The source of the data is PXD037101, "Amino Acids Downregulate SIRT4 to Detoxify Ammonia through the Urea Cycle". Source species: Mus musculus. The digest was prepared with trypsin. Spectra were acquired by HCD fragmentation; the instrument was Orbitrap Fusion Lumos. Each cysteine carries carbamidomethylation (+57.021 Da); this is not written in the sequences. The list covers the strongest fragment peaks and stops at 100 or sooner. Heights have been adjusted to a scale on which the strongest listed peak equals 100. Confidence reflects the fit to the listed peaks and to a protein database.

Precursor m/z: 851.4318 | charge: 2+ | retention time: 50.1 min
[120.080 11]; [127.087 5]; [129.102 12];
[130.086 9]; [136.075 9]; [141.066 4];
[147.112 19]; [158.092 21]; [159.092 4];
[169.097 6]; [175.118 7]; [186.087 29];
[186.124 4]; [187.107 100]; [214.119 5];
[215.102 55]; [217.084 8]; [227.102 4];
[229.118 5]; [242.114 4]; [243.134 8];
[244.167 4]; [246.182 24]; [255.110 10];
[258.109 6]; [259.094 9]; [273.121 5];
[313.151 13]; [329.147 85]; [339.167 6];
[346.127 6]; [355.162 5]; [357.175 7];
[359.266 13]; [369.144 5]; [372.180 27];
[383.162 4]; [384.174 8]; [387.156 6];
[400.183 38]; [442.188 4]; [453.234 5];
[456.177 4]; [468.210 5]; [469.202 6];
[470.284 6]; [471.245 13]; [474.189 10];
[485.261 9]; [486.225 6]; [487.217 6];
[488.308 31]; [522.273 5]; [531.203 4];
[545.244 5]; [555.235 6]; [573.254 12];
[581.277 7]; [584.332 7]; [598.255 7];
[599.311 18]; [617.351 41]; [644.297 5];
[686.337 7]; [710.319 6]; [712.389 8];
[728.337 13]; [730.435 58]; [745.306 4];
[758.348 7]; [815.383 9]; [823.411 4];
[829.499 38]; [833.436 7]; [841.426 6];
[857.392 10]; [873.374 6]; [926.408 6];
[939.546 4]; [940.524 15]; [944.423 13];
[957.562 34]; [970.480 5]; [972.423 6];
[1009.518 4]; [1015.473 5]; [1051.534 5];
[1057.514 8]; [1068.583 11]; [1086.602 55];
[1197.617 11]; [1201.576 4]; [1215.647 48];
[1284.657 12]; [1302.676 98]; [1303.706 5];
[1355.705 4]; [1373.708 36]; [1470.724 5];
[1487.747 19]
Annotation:
129.102: y1-18
130.086: y1-17
147.112: y1
158.092: NA-28 internal
186.087: NA internal
186.124: VN-28 internal
187.107: a2
214.119: VN internal
215.102: b2
217.084: SE internal
243.134: LE internal
246.182: y2
255.110: NAS-18 internal
258.109: EQ internal
259.094: EE internal
273.121: NAS internal
329.147: b3
339.167: EQV-18 internal
346.127: SEE internal
357.175: EQV internal
359.266: y3
383.162: b4-17
400.183: b4
469.202: b5-18
470.284: y8-18^2
471.245: VLEE internal
485.261: LEEI internal
487.217: b5
488.308: y4
598.255: b6-18
617.351: y5
730.435: y6
745.306: b7
829.499: y7
939.546: y8-18
940.524: y8-17
957.562: y8
972.423: b9
1068.583: y9-18
1086.602: y9
1215.647: y10
1284.657: y11-18
1302.676: y11
1355.705: y12-18
1373.708: y12
1470.724: y13-17
1487.747: y13
Call: DVNASEEQVLEEIVK 0.99
Error: +1.3 ppm
Intensity explained: 74%
Bonds covered: 13 of 14
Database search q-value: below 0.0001
Protein match: Acyl-CoA synthetase short-chain family member 3, mitochondrial (Acss3, Q14DH7)
Residues: 602-616
Organism: Mus musculus
Observed mass: 1700.849 Da
Residues whose order the peaks leave open: D1-V2